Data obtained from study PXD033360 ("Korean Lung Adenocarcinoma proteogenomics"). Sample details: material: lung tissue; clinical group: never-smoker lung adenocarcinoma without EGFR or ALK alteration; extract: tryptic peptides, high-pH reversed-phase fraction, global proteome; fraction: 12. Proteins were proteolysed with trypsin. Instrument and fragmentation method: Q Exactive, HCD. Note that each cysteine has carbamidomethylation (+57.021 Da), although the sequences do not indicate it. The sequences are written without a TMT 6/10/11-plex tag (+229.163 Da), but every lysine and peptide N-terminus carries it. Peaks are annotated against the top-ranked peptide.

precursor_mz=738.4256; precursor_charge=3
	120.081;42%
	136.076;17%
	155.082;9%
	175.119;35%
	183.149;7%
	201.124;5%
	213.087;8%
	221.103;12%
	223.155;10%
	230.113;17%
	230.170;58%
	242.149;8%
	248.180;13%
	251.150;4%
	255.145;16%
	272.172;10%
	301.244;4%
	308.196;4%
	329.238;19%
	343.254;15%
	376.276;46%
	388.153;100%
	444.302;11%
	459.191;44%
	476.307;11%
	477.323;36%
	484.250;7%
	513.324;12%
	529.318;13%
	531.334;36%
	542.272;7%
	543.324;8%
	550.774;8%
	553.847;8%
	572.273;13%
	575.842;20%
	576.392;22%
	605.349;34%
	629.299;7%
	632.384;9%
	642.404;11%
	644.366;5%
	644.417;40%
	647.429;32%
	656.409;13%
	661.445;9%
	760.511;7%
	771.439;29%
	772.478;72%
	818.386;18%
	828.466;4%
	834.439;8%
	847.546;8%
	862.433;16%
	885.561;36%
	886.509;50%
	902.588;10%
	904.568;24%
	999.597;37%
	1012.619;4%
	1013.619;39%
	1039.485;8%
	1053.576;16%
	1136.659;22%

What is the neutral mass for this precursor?
A neutral mass of 2212.255 Da follows from (m/z − 1.00728) × 3.

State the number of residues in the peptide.
Its length is 17 residues.

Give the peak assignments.
772.478: b(5)+; 230.170: tag ion; 886.509: y(8)-CH4SO+; 120.081: imm(F); 644.417: b(4)+; 1013.619: b(7)+; 999.597: y(9)-CH4SO+; 531.334: b(3)+; 885.561: b(6)+; 175.119: y(1)+; 1136.659: y(10)-CH4SO+; 575.842: b(8)++; 255.145: y(2)-NH3+; 343.254: b(1)+; 656.409: y(6)+; 513.324: b(3)-H2O+; 444.302: b(2)+; 272.172: y(2)+; 632.384: b(9)++; 543.324: y(5)+

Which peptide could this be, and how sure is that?
LTSLQLQHLFM(+15.99)ILASPR, high, 99%

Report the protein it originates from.
CDK5 regulatory subunit-associated protein 3 (CDK5RAP3, Q96JB5), residues 412 to 428.

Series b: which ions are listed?
b1, b2, b3, b4, b5, b6, b7, b8 and b9.